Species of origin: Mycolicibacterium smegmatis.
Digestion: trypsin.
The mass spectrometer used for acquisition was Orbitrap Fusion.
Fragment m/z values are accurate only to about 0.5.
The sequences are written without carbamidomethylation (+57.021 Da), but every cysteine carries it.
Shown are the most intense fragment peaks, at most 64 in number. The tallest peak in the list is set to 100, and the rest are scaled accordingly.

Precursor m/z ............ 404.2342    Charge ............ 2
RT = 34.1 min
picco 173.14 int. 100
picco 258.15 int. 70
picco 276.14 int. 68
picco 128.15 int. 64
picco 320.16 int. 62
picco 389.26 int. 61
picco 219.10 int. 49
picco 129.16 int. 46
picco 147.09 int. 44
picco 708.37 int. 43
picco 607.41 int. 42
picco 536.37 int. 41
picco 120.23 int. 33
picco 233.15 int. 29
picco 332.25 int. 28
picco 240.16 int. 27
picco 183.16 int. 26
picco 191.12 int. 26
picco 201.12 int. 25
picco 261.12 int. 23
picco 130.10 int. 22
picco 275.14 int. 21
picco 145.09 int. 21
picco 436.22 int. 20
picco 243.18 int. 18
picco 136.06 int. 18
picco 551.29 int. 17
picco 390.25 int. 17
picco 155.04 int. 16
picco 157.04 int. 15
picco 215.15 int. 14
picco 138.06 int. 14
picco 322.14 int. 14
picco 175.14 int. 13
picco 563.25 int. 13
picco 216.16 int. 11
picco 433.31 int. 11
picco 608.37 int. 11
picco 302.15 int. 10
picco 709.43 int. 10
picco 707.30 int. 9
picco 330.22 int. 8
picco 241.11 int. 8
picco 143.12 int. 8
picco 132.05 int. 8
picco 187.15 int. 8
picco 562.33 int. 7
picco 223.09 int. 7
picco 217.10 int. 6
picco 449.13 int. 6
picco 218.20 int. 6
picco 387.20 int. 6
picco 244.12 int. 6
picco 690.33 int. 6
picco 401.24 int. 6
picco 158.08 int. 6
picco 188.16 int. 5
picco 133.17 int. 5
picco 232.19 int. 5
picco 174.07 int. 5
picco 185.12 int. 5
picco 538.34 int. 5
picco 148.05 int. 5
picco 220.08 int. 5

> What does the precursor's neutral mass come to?
Take the m/z, subtract 1.00728, multiply what remains by 2, and you get 806.454 Da.

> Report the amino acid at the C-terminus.
Lysine, i.e. K.

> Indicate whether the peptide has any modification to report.
No, none to report.

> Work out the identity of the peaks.
F immonium	120.23
y1	147.09
a2	173.14
b2-H2O	183.16
b2	201.12
y2-H2O	258.15
y2	276.14
y3	389.26
y3+i	390.25
b4-H2O	401.24
y4	536.37
y5	607.41
y5+i	608.37
y6-H2O	690.33
y6	708.37
y6+i	709.43

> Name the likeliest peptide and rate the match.
VTAFLEK
Posterior probability: 99%

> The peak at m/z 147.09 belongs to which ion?
What appears at m/z 147.09 is y1, namely the last residue (K), charge 1+.

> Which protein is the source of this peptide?
Nucleotidyl transferase (mpg1, I7G505), residues 172 to 178.

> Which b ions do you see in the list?
b2.

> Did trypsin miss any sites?
There are none.